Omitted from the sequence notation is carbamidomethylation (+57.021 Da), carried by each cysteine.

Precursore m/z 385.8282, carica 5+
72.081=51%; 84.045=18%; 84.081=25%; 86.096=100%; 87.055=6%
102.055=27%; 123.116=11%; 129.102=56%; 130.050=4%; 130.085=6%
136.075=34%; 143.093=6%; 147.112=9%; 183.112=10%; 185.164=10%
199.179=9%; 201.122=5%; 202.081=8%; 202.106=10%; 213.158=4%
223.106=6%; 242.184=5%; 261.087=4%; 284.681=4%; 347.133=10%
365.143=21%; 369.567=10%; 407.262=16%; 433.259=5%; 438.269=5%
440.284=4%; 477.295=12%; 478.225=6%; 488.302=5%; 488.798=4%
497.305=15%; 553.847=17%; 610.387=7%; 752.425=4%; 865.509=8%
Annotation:
86.10 immonium L/I
129.10 y1-H2O
72.08 immonium V
136.08 immonium Y
102.06 immonium E
84.08 immonium K-NH3
365.14 b3
84.05 immonium E-H2O
553.85 y9(2+)
407.26 y10(3+)
497.31 y8(2+)
369.57 y9(3+)
347.13 b3-H2O
185.16 internal-VL-CO
147.11 y1
865.51 y7
202.08 b2
610.39 y10(2+)
130.09 y1-NH3
87.06 a1
478.23 b4
433.26 y7(2+)
242.18 internal-LK
438.27 y3
488.30 y8-H2O(2+)
440.28 y11(3+)
752.43 y6
213.16 internal-VL
Best match: NSYLEVLLKLADKYKK (99%)
Calculated mass: 1924.1033 Da
Error: +0.7 ppm
Explained intensity: 85%
Backbone bonds with an ion: 11 of 15
From protein: Protein disulfide-isomerase A6 (PDIA6, Q15084)
Residues: 314-329

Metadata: The sample was sourced from Homo sapiens. The sample: strain: U2OS; material: cells; method: SILAC labelling, Q Exactive. The peptides result from digestion with trypsin. Fragmentation by HCD.